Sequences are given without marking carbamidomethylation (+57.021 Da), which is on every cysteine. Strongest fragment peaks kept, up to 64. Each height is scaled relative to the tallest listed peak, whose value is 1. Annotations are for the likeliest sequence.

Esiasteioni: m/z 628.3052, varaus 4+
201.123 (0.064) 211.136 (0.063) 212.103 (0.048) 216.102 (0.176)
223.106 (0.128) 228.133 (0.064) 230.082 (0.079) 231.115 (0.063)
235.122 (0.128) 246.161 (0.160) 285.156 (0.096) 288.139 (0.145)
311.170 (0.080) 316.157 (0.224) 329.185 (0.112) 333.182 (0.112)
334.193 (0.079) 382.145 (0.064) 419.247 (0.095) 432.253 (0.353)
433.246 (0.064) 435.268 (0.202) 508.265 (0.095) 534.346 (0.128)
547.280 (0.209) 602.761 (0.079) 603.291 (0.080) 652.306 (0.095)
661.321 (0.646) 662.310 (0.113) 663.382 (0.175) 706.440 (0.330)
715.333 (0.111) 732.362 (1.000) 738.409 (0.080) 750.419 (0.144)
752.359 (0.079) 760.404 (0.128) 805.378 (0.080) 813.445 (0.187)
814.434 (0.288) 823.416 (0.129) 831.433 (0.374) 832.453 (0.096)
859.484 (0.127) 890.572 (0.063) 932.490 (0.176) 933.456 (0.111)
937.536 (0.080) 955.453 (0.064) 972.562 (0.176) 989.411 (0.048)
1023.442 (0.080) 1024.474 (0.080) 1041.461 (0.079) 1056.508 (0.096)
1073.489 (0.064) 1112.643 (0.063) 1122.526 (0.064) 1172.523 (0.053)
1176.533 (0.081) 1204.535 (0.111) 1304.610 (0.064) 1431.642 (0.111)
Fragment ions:
* 246.161 = y2+ +AR
* 333.182 = y3+ +S
* 432.253 = y4+ +V
* 547.280 = y5+ +D
* 661.321 = y6+ +N
* 732.362 = y7+ +A
* 831.433 = y8+ +V
* 932.490 = y9+ +T
* 752.359 = b6+
* 1041.461 = b9+ +AMS
* 1204.535 = b10+ +Y
* 602.761 = b10++
* 652.306 = b11++ +V
* 1431.642 = b13+ +AG
* 316.157 = y3-NH3+
* 715.333 = y7-NH3+
* 805.378 = b7-H2O+
* 1023.442 = b9-H2O+
* 1176.533 = a10+
* 201.123 = internal-TV
* 228.133 = internal-VAG
* 285.156 = internal-VAN
* 382.145 = internal-MSY
Shortlist:
  HIKEEDAMSYVAGFTVANDVSAR | 99%
Mods: none; Formula: C108H168N30O37S; Monoisotopic mass: 2509.1907 Da; Mass error: +0.4 ppm; Matched intensity: 49%; Backbone bonds with an ion: 13 of 22; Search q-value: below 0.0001

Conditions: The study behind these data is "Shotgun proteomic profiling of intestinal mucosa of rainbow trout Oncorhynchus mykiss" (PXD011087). The origin of the sample is Oncorhynchus mykiss. Sample conditions: material: posterior intestinal mucosa; treatment: Yersinia ruckeri biotype 2 (A7959-11) bath exposure; time: 3 days post exposure; extract: FASP tryptic digest. The peptides result from digestion with trypsin. Instrument of acquisition: TripleTOF 5600.